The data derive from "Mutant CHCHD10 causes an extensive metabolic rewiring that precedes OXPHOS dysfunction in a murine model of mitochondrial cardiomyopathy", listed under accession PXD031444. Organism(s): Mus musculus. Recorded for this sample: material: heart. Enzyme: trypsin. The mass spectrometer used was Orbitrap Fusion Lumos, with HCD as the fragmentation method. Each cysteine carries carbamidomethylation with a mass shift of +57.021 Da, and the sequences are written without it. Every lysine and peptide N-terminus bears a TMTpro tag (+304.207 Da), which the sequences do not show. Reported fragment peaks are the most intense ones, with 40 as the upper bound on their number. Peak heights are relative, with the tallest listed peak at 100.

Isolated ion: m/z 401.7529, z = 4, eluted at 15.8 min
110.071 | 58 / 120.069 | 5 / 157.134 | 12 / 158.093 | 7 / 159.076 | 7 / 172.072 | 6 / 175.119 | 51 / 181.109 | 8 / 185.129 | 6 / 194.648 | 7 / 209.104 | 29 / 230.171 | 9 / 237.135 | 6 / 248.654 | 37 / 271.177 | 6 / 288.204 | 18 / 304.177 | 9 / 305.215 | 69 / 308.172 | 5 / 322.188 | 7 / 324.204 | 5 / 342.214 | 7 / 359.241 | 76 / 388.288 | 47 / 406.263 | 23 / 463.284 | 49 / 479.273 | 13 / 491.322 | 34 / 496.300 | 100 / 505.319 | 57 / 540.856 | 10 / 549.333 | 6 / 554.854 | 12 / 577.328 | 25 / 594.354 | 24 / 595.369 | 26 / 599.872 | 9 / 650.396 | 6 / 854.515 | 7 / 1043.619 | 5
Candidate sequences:
- TGNKVHAIR	0.99
Mods: only the fixed ones | Chemical formula: C58[13C]14H124N18[15N]4O18 | Monoisotopic mass: 1602.9815 Da | Explained intensity: 81% | Bond coverage: 8 of 8 | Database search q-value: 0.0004 | From protein: 2,4-dienoyl-CoA reductase [(3E)-enoyl-CoA-producing], mitochondrial (Decr1, Q9CQ62) | Position in protein: 107-115 | Taxon: Mus musculus | Neutral mass: 1602.982 Da | Residues whose order the peaks leave open: none
Labelled peaks:
m/z 496.300: y4
m/z 359.241: y3
m/z 305.215: whole tag
m/z 110.071: imm H
m/z 505.319: b4++
m/z 175.119: y1
m/z 463.284: b2
m/z 248.654: y4++
m/z 209.104: HA internal
m/z 595.369: y5
m/z 577.328: b3
m/z 406.263: b1
m/z 288.204: y2
m/z 479.273: y4-NH3
m/z 157.134: AI-CO internal
m/z 554.854: b5++
m/z 599.872: y8++
m/z 181.109: HA-CO internal
m/z 158.093: y1-NH3
m/z 322.188: HAI internal
m/z 342.214: y3-NH3
m/z 185.129: AI internal
m/z 271.177: y2-NH3
m/z 172.072: GN internal
m/z 237.135: VH internal
m/z 549.333: a3
m/z 308.172: VHA internal